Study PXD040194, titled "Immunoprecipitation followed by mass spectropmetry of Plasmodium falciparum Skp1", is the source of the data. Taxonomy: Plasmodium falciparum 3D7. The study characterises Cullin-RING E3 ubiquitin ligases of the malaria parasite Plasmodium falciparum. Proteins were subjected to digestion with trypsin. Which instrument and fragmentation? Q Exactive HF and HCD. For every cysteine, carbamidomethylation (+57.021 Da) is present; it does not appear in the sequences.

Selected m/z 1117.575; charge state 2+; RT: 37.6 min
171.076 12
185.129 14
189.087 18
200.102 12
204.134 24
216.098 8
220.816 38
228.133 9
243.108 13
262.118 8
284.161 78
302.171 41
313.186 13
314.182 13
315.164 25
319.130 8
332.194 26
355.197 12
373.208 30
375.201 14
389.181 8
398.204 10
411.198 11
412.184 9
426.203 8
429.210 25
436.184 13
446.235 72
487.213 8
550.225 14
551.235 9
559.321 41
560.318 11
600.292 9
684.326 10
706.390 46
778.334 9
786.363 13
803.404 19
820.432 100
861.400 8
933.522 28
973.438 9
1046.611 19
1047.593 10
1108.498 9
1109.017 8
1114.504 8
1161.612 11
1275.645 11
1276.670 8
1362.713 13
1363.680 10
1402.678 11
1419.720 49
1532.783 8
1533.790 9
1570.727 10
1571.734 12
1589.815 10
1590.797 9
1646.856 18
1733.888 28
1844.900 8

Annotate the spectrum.
y2 +GK = 204.134; y3 +Q = 332.194; y4 +N = 446.235; y5 +L = 559.321; y6 +F = 706.390; y7 +N = 820.432; y8 +I = 933.522; y9 +L = 1046.611; y10 +D = 1161.612; y12 +SN = 1362.713; y13 +G = 1419.720; y14 +L = 1532.783; y15 +G = 1589.815; y16 +G = 1646.856; y17 +S = 1733.888; b2 +ST = 189.087; b3 +L = 302.171; b4 +A = 373.208; y3-18 = 314.182; y3-17 = 315.164; y4-17 = 429.210; y7-17 = 803.404; y13-17 = 1402.678; y18-17 = 1844.900; b2-18 = 171.076; b3-18 = 284.161; b4-18 = 355.197; b8-18 = 684.326; internal-LA = 185.129; internal-AQ = 200.102; internal-QS = 216.098; internal-IN = 228.133; internal-NQ = 243.108; internal-NF = 262.118; internal-LAQ = 313.186; internal-INF = 375.201; y14 13C = 1533.790

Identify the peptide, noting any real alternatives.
{"STLAQSGGLGSNDLINFLNQGK": "confident, 99%"}

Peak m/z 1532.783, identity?
Ion: y14. m/z: 1532.783. Corresponds to the last 14 residues (LGSNDLINFLNQGK), charge 1+.

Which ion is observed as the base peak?
You are looking at y7 at m/z 820.432, which corresponds to the last 7 residues (NFLNQGK), charge 1+.